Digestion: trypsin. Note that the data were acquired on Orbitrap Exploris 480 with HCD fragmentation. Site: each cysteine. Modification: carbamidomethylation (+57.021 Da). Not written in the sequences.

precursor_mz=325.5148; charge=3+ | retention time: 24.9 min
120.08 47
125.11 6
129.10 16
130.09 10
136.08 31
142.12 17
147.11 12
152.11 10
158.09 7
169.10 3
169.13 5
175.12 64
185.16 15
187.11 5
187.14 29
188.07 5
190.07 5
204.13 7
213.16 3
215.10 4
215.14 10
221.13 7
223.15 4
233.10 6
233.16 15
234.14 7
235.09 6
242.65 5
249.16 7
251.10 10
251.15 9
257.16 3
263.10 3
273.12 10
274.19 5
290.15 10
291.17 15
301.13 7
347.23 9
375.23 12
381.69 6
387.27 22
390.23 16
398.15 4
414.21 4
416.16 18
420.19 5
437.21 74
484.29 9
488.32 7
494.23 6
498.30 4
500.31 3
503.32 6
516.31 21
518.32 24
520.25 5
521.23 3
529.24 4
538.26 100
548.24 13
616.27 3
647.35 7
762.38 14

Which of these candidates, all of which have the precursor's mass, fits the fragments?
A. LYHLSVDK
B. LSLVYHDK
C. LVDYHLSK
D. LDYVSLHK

It's C: LVDYHLSK.

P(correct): 99%
Explained peaks:
ion	m/z
y1+	147.11
y2+	234.14
y3+	347.23
y4+	484.29
y4++	242.65
y5+	647.35
y6+	762.38
y6++	381.69
b2+	213.16
y1-H2O+	129.10
y1-NH3+	130.09
a2+	185.16
Imm-Y	136.08